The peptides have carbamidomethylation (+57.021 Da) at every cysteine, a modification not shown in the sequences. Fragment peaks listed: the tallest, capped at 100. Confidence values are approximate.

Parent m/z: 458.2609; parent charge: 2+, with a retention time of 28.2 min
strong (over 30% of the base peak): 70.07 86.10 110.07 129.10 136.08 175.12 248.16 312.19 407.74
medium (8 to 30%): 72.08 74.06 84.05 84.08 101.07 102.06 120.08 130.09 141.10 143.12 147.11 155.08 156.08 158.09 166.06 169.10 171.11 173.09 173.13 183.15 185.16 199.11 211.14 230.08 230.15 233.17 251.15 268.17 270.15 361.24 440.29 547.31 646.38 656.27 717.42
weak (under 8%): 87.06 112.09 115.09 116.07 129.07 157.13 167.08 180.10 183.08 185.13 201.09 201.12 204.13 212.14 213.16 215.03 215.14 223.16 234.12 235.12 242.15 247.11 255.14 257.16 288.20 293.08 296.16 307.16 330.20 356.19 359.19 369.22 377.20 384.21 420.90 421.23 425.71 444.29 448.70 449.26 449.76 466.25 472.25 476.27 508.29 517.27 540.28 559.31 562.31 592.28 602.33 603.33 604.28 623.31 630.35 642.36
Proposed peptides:
1. TPAVAVETK, very high
Mass error: -0.1 ppm
Share of listed intensity explained: 38%
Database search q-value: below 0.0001
Protein match: ZC3H15/TMA46 family C-terminal domain-containing protein (Esi_0082_0053, D8LTJ1)
Location: 100-108
Precursor neutral mass: 914.507 Da
Residues the ladder does not order: none
Assignments:
- immonium P, 70.07
- immonium V, 72.08
- a1, 74.06
- immonium E-H2O, 84.05
- immonium K-NH3, 84.08
- immonium E, 102.06
- y1-H2O, 129.10
- y1-NH3, 130.09
- y1, 147.11
- a2, 171.11
- b2, 199.11
- y2-H2O, 230.15
- a3, 242.15
- y2, 248.16
- int(PAV), 268.17
- b3, 270.15
- b4, 369.22
- y3, 377.20
- y8 2+, 407.74
- parent-H2O 2+, 449.26
- y4, 476.27
- y5, 547.31
- y6, 646.38
- y7, 717.42

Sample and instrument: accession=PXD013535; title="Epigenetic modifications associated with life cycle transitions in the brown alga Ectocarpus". The biological material was derived from Ectocarpus siliculosus. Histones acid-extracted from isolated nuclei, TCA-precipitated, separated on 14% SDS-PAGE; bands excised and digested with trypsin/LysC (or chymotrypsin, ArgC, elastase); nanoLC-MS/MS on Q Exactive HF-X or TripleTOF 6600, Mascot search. Sample details: strain: Ec32; material: histones from isolated nuclei; extract: acid-extracted histones, SDS-PAGE gel band, protease digest. Proteolysis: trypsin. Instrument = Q Exactive HF-X; fragmentation = HCD.